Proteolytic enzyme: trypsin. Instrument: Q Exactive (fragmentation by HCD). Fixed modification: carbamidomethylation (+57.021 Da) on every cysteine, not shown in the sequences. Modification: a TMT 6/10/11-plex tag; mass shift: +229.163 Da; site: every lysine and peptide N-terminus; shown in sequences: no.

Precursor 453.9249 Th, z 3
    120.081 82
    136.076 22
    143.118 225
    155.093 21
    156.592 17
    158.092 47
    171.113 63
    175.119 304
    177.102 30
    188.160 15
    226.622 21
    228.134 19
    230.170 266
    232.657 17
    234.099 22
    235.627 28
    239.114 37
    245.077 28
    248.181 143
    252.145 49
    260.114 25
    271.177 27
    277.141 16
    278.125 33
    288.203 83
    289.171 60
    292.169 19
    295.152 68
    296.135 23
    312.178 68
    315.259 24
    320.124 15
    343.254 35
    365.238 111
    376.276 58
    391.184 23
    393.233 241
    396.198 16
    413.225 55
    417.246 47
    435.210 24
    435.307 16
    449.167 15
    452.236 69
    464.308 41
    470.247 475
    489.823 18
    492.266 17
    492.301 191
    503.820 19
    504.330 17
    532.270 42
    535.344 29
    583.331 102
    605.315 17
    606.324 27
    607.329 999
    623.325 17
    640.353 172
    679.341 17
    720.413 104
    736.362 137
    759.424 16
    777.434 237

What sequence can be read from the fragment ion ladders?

The 3+ precursor at m/z 453.9249 corresponds to a neutral mass of 1358.753 Da.

y ions: C-terminus first, starting mass water plus a proton (19.018):
y1 175.119: +156.101 = R
y2 312.178: +137.059 = H
y3 413.225: +101.047 = T
y4 470.247: +57.022 = G
y5 583.331: +113.084 = L/I
y6 640.353: +57.022 = G
From the final y ion to the full peptide (MH+): 719.41 = an unread stretch

b-ion series, N-terminus onward, starting at 1.007 (a proton):
b1 393.233: +392.226 = Y with the terminal +229.16
b2 492.301: +99.068 = V
b3 607.329: +115.028 = D
b4 720.413: +113.084 = L/I
b5 777.434: +57.021 = G

The matching peptide is YVDLGLGTHR; 1358.751 Da is its calculated mass. The masses do not tell L from I, so that choice is not read from the ladders.

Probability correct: 99%
Marked peaks: 607.33 = b3 | 470.25 = y4 | 175.12 = y1 | 230.17 = intact tag | 393.23 = b1 | 777.43 = b5 | 143.12 = int(LG-CO) | 492.30 = b2 | 640.35 = y6 | 365.24 = a1 | 720.41 = b4 | 583.33 = y5 | 452.24 = y4-H2O | 295.15 = y2-NH3 | 312.18 = y2 | 171.11 = int(LG) | 413.23 = y3 | 158.09 = y1-NH3 | 464.31 = a2 | 239.11 = int(TH) | 278.13 = int(GTH-H2O) | 235.63 = y4^2+ | 296.14 = int(GTH) | 136.08 = imm(Y) | 226.62 = y4-H2O^2+ | 292.17 = y5^2+ | 228.13 = int(GLG) | 156.59 = y2^2+ | 623.33 = y6-NH3 | 759.42 = b5-H2O | 396.20 = y3-NH3